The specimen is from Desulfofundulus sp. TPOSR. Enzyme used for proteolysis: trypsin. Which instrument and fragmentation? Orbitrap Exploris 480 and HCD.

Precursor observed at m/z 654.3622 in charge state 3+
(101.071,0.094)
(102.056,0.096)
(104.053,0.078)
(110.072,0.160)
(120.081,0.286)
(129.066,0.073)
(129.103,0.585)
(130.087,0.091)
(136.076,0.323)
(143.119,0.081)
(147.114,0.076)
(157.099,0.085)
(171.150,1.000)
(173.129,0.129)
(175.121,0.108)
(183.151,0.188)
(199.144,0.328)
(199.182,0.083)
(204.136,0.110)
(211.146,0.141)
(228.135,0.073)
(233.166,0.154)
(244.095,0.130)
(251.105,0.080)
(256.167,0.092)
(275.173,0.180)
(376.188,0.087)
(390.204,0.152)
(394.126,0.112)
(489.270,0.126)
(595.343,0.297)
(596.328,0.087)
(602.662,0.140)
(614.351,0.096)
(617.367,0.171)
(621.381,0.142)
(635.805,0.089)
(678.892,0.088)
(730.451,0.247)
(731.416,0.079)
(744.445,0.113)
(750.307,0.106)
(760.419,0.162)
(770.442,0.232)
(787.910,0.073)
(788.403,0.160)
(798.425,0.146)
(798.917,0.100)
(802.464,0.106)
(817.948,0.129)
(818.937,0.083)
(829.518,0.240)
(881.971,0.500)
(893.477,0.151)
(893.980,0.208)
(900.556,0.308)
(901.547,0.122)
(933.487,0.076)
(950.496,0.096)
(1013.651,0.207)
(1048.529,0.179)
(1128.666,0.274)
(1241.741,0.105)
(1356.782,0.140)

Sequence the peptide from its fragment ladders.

The precursor at m/z 654.3622 with charge 3+ has a neutral mass of 1960.065 Da.

Starting from water plus a proton (19.018), the y series reads from the C-terminus:
y1 147.114: +128.096 = K
y2 204.136: +57.022 = G
y3 275.173: +71.037 = A
y4 390.204: +115.031 = D
y5 489.270: +99.066 = V
y6 617.367: +128.097 = K
y7 730.451: +113.084 = L/I
y8 829.518: +99.067 = V
y9 900.556: +71.038 = A
y10 1013.651: +113.095 = L/I
y11 1128.666: +115.015 = D
y12 1241.741: +113.075 = L/I
y13 1356.782: +115.041 = D
From the end of the y ladder to the whole peptide (MH+): 604.29 = a gap that this step does not resolve

The b-ion series, read from the N-terminus, with a start of 1.007 (one proton):
b2 199.144: +198.137 = possibly V + V
b3 256.167: +57.023 = G

Between the cleavages of b 256.167 and y 1356.782, by the precursor mass: 349.13 = a mass that would fit W + Y

Result: [198.137]G[349.13]DLDLAVLKVDAGK, incomplete where a mass is shown. Any L could be I.

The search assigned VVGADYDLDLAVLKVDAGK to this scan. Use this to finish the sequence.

Gap 198.137 -> VV (198.137)
Gap 349.13 -> ADY (349.127)
Calculated mass 1960.052 Da; observed 1960.065 Da.

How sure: secure, 99%
Peak labels:
| m/z | ion |
|---|---|
| 147.11 | y1 |
| 204.14 | y2 |
| 275.17 | y3 |
| 390.20 | y4 |
| 489.27 | y5 |
| 617.37 | y6 |
| 730.45 | y7 |
| 829.52 | y8 |
| 900.56 | y9 |
| 1013.65 | y10 |
| 1128.67 | y11 |
| 1241.74 | y12 |
| 621.38 | y12^2+ |
| 1356.78 | y13 |
| 678.89 | y13^2+ |
| 760.42 | y14^2+ |
| 817.95 | y15^2+ |
| 881.97 | y17^2+ |
| 199.14 | b2 |
| 256.17 | b3 |
| 129.10 | y1-H2O |
| 130.09 | y1-NH3 |
| 171.15 | a2 |
| 101.07 | int(GA-CO) |
| 129.07 | int(GA) |
| 157.10 | int(VG) |
| 228.14 | int(VGA) |
| 244.10 | int(GAD) |
| 394.13 | int(DYD) |
| 136.08 | Y immonium |